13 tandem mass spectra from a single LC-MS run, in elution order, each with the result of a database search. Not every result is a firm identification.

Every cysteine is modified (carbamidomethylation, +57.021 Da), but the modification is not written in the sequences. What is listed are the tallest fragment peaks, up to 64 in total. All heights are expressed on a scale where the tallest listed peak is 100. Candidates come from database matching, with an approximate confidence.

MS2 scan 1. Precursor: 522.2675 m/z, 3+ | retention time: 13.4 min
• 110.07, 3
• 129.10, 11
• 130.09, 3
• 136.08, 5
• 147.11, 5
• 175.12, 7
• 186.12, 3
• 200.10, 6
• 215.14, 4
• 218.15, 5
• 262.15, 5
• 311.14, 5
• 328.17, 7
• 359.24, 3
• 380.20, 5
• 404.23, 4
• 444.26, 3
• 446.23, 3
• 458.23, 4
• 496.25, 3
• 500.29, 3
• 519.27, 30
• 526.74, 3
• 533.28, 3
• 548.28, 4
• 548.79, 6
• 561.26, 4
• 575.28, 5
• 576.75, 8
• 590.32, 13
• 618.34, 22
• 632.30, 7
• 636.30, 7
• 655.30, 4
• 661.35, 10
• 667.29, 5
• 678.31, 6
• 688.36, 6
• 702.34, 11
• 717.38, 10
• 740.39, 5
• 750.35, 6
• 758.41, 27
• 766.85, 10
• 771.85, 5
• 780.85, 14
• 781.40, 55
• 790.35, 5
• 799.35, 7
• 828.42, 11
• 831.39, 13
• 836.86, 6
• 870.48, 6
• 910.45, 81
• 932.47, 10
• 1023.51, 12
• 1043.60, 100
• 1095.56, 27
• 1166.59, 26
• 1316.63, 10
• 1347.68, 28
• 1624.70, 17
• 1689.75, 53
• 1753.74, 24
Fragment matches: 910.45 [y7], 781.40 [y6], 519.27 [y4], 1347.68 [y12-H2O], 1095.56 [y9], 1166.59 [y10], 618.34 [y5], 175.12 [y1], 200.10 [b2], 575.28 [y10-NH3++], 136.08 [Y immonium], 548.28 [y9++], 359.24 [y3]
Matches:
  AQQAAGKEYVCIAR: 99%
Calculated mass: 1563.7828 Da
Precursor error: -1.3 ppm
Cleavages seen: 9 of 13
Protein match: Uncharacterized protein (CHLRE_03g172950v5, A0A2K3DX78)

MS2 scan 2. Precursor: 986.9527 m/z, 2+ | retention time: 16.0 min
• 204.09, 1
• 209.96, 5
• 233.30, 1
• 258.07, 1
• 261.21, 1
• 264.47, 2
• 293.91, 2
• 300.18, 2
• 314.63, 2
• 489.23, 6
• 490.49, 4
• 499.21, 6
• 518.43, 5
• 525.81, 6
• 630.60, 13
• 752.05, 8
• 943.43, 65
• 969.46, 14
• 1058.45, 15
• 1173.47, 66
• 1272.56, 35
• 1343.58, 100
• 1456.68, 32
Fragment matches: 1343.58 [y17], 1173.47 [y15], 943.43 [y13], 1272.56 [y16], 1456.68 [y18], 1058.45 [y14], 499.21 [b6-H2O]
Matches:
  TSDGGVIAVDDGPAGGGGGGSGGR: 90%
Calculated mass: 1971.8882 Da
Precursor error: +1.3 ppm
Cleavages seen: 6 of 23
Protein match: Uncharacterized protein (CHLRE_01g028101v5, A0A2K3E6I3)

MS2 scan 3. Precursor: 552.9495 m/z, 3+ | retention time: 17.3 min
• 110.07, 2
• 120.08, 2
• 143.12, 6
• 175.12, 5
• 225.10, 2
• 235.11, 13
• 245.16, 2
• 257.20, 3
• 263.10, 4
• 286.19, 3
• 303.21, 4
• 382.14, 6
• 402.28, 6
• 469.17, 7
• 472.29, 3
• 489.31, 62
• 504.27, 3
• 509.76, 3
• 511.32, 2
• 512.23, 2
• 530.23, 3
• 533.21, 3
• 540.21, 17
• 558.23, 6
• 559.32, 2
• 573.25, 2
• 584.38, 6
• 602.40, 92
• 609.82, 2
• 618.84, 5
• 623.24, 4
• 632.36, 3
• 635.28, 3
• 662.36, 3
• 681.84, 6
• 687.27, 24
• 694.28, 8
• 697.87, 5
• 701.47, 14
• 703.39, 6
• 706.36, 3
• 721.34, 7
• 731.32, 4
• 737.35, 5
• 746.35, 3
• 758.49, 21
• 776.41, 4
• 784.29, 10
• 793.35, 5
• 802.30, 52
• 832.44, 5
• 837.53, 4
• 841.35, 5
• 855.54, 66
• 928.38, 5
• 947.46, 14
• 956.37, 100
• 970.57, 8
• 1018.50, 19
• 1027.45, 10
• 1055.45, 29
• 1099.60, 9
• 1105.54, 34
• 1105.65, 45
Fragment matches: 956.37 [b9], 602.40 [y5], 855.54 [y8], 489.31 [y4], 802.30 [b7], 1055.45 [b10], 687.27 [b6], 758.49 [y7], 701.47 [y6], 235.11 [a2], 1027.45 [a10], 784.29 [b7-H2O], 1099.60 [y10], 970.57 [y9], 469.17 [int. SHED], 584.38 [y5-H2O], 402.28 [y3], 558.23 [b5], 382.14 [int. HED], 175.12 [y1], 697.87 [y13++], 618.84 [y11++], 928.38 [a9], 263.10 [b2], 837.53 [y8-H2O], 303.21 [y2], 530.23 [a5], 472.29 [y4-NH3], 662.36 [y12++], 286.19 [y2-NH3], 120.08 [F immonium], 245.16 [y4++], 225.10 [int. SH], 110.07 [H immonium]
Matches:
  DFASHEDPGVLSVKR: 99%
Calculated mass: 1655.8267 Da
Precursor error: -0.0 ppm
Cleavages seen: 13 of 14
Protein match: Transaldolase (CHLRE_01g032650v5, A0A2K3E6V1)

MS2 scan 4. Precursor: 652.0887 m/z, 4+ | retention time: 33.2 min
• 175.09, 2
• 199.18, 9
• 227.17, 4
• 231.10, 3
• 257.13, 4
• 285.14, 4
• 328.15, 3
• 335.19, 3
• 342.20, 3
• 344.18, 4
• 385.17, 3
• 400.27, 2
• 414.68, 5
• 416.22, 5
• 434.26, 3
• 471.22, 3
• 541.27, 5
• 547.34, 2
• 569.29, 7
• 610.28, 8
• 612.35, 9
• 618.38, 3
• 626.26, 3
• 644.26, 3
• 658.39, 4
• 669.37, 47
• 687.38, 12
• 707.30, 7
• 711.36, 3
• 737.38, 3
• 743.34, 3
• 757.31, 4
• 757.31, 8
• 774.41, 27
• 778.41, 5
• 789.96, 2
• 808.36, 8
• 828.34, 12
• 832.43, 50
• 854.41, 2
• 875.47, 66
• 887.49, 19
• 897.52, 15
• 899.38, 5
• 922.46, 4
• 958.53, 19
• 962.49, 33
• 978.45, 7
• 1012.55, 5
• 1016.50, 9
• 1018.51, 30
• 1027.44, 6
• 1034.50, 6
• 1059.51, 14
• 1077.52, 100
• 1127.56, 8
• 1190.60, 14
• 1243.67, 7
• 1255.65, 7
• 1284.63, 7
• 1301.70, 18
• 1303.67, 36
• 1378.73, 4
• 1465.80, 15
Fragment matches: 897.52 [y10], 1465.80 [y15], 828.34 [b9], 757.31 [b8], 610.28 [b7], 1127.56 [y12], 1255.65 [y13], 1027.44 [b11], 1012.55 [y11], 414.68 [b9++], 899.38 [b10], 658.39 [y7], 789.96 [y16++]
Matches:
  GVHAMGGM[+15.9949]AAQIPIKDDPAANAAALAK: 55%
  GVHAM[+15.9949]GGMAAQIPIKDDPAANAAALAK: 35%
Protein match: Malate synthase (MS1, Q6X898)
Likely interfering peptide: LLDSPCALVTSK [z=2] - 227.17 [b2], 335.19 [y3], 342.20 [b3], 434.26 [y4], 618.38 [y6], 778.41 [y7], 875.47 [y8], 962.49 [y9], 1077.52 [y10], 1190.60 [y11]

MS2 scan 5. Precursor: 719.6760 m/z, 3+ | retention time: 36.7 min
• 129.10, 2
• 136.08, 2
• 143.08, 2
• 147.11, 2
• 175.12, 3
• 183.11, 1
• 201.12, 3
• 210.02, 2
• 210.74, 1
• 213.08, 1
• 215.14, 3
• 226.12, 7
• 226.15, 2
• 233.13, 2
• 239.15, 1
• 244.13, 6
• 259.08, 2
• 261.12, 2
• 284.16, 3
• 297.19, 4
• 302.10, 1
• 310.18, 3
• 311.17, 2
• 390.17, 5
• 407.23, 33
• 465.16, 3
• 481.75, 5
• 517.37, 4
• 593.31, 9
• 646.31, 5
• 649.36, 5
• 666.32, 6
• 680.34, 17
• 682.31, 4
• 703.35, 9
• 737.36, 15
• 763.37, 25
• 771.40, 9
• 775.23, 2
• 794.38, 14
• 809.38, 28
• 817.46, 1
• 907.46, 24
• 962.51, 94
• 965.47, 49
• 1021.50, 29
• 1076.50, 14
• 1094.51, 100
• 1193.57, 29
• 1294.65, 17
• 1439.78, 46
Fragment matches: 962.51 [y8], 763.37 [y13++], 737.36 [y6], 481.75 [y8++], 646.31 [y11++], 390.17 [b3], 215.14 [a2], 175.12 [y1], 136.08 [Y immonium]
Matches:
  IEM[+15.9949]ELYADDVPKTAENFR: 90%
Calculated mass: 2156.0096 Da
Precursor error: -1.6 ppm
Cleavages seen: 6 of 17

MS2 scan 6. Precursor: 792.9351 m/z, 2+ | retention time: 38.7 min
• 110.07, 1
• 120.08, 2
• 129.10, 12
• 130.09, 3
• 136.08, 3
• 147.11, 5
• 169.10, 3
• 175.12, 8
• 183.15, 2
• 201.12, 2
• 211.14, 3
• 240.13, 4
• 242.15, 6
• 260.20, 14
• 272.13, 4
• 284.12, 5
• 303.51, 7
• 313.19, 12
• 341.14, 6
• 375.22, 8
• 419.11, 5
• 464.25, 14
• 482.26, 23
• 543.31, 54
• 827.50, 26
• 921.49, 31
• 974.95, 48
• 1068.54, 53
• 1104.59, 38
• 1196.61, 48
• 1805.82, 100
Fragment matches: 543.31 [y5], 827.50 [y8], 482.26 [b4], 260.20 [y2], 464.25 [b4-H2O], 129.10 [y1-H2O], 375.22 [y3], 284.12 [int. PAD], 147.11 [y1], 130.09 [y1-NH3], 120.08 [F immonium]
Matches:
  [-17.0265]-QLKEFEGKVPADIK: 90%
Calculated mass: 1583.8559 Da
Precursor error: -0.2 ppm
Cleavages seen: 6 of 13

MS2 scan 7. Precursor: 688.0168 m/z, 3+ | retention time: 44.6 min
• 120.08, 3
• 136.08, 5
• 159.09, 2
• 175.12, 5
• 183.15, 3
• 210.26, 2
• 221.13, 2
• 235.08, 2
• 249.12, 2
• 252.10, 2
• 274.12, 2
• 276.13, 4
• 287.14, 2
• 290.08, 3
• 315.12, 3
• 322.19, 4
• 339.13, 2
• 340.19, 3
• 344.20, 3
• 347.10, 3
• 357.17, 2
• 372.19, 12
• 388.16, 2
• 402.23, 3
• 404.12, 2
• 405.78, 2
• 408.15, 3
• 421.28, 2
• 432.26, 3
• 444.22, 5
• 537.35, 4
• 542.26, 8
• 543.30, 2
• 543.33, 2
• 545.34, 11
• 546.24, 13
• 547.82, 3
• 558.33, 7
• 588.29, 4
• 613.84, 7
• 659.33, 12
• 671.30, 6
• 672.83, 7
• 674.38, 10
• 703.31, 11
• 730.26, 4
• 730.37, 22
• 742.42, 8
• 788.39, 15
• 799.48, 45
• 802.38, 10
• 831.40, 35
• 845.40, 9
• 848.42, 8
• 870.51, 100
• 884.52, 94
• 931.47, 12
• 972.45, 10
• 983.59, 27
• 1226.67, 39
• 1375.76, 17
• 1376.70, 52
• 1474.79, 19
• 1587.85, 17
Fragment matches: 870.51 [y8], 799.48 [y7], 1226.67 [y11], 983.59 [y9], 1474.79 [y13], 613.84 [y11++], 558.33 [y5], 547.82 [y10-NH3++], 402.23 [y4], 120.08 [F immonium], 315.12 [b4], 347.10 [int. GEC], 404.12 [int. GGEC], 287.14 [a4], 357.17 [int. DQL]
Matches:
  AGGECLTFDQLALQRPTGK: 90%
Calculated mass: 2061.0313 Da
Precursor error: -1.3 ppm
Cleavages seen: 8 of 18
Protein match: Large ribosomal subunit protein uL15/eL18 domain-containing protein (CHLRE_12g512600v5, A8IKZ2)
Likely interfering peptide: YSHSTIVQTSAPIELGSLR [z=3] - 175.12 [y1], 388.16 [b3], 432.26 [y4], 545.34 [y5], 674.38 [y6], 788.39 [b7], 884.52 [y8]

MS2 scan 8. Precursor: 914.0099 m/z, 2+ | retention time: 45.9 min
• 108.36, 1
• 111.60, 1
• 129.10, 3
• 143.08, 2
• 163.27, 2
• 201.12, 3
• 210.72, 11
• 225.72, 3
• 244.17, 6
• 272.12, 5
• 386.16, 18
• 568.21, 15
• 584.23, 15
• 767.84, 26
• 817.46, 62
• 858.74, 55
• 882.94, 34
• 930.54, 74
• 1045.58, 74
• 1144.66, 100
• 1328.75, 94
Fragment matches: 1144.66 [y10], 1328.75 [y12], 930.54 [y8], 1045.58 [y9], 817.46 [y7], 386.16 [b4], 143.08 [b2]
Matches:
  AAQDIALVDLPPTHPIR: 90%
Calculated mass: 1826.0050 Da
Precursor error: +0.1 ppm
Cleavages seen: 7 of 16
Protein match: 14-3-3-like protein (P52908)

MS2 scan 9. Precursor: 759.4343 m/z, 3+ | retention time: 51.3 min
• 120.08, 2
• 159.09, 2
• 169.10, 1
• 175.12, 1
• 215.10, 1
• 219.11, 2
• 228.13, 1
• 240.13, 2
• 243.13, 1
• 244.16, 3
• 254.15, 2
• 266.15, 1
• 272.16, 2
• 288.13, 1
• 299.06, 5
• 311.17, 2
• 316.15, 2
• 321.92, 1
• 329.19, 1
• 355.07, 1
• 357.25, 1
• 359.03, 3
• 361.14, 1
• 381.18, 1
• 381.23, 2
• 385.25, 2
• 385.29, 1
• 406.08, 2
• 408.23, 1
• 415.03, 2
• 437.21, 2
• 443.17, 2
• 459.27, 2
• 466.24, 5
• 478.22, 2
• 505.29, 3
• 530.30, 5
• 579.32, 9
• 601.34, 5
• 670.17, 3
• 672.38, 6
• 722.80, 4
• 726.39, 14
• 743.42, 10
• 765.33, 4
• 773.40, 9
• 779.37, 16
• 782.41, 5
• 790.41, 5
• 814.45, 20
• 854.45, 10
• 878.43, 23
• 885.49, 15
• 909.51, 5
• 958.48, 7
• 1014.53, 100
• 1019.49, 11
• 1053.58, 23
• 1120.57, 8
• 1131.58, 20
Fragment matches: 1053.58 [y13], 814.45 [y10], 885.49 [y11], 726.39 [y9-NH3], 743.42 [y9], 672.38 [y8], 601.34 [y7], 530.30 [y6], 311.17 [int. APAA], 240.13 [int. APA], 459.27 [y5], 175.12 [y1], 266.15 [int. PPA]
Matches:
  VKSPPPLPPAPAAPAAAAAAAAAAAR: 90%
Calculated mass: 2275.2801 Da
Precursor error: +0.4 ppm
Cleavages seen: 9 of 25
Protein match: Uncharacterized protein (CHLRE_06g261750v5, A0A2K3DMS8)

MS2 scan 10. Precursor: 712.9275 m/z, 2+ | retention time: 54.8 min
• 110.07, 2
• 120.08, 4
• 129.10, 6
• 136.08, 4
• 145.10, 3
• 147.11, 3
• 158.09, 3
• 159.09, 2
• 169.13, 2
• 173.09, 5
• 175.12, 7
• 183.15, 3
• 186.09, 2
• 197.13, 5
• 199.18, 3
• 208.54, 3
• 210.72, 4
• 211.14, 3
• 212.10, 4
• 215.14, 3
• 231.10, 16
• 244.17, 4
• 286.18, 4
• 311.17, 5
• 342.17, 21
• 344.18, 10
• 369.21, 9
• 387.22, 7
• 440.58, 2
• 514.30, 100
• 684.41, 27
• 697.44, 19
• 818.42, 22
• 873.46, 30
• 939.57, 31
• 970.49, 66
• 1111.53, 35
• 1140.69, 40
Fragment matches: 514.30 [y5], 939.57 [y10], 684.41 [y7], 369.21 [b4-H2O], 129.10 [y1-H2O], 311.17 [int. PNV], 173.09 [b2], 286.18 [b3], 147.11 [y1], 145.10 [a2]
Matches:
  TAITVGVVGLPNVGK: 99%
Calculated mass: 1423.8399 Da
Precursor error: +0.4 ppm
Cleavages seen: 6 of 14
Protein match: CP-type G domain-containing protein (CHLRE_12g533050v5, A0A2K3D4Y7)

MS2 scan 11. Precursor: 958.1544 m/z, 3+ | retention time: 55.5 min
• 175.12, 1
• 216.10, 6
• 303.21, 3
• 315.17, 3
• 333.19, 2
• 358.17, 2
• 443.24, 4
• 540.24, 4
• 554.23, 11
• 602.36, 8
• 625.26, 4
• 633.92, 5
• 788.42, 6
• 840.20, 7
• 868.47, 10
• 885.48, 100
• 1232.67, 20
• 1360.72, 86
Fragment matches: 885.48 [y8], 1360.72 [y13], 1232.67 [y11], 602.36 [y5], 788.42 [y7], 216.10 [b2], 443.24 [y8++], 540.24 [b5-H2O], 303.21 [y2], 315.17 [b3], 358.17 [int. TQQ], 175.12 [y1]
Matches:
  TNVQDGEAGGITQQIGATFVPADAVEKR: 90%
Calculated mass: 2871.4363 Da
Precursor error: +1.8 ppm
Cleavages seen: 9 of 27
Protein match: Eukaryotic translation initiation factor 5B (CHLRE_02g078100v5, A0A2K3E0D8)

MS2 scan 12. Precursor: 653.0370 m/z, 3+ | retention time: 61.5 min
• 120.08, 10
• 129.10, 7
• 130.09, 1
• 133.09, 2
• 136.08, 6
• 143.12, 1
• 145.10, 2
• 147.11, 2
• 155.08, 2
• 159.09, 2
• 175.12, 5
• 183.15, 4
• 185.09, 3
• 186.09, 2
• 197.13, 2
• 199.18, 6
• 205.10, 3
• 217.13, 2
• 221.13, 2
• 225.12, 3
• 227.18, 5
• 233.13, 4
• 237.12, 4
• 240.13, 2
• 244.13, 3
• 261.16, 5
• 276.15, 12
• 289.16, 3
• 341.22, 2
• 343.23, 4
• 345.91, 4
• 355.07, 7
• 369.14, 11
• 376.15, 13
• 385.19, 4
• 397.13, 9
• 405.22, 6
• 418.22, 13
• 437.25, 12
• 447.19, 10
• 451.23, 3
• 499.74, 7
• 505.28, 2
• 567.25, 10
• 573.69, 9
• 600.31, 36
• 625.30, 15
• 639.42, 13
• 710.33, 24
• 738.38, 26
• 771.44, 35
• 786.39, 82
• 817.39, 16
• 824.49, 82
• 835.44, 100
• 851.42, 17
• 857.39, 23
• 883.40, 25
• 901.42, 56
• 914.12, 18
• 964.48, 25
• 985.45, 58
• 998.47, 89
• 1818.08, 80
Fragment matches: 835.44 [y7], 824.49 [b10], 771.44 [y7-CH4SO], 625.30 [y5], 639.42 [b7], 418.22 [y7++], 129.10 [y1-H2O], 147.11 [y1], 341.22 [int. AVLG], 186.09 [int. AGG], 130.09 [y1-NH3]
Matches:
  KVAVLGAAGGIGQPLSM[+15.9949]LMK: 65%
  KVAVLGAAGGIGQPLSMLM[+15.9949]K: 20%

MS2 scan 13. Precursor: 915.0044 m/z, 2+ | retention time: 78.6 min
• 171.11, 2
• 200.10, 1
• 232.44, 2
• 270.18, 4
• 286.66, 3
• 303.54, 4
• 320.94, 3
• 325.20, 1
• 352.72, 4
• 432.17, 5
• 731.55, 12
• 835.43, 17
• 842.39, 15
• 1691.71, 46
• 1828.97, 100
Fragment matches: 835.43 [y7], 270.18 [b3], 171.11 [b2]
Matches:
  VAVLGAAGGIGQPLSM[+15.9949]LMK: 30%
  VAVLGAAGGIGQPLSMLM[+15.9949]K: 30%

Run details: The biological source of the sample is Chlamydomonas reinhardtii. Experimental condition: material: cells, membrane-enriched pellet; treatment: control (UV-B blocked); time: 16 h; medium: High Salt Medium. Digestion of the proteins employed trypsin. The data come from Q Exactive HF.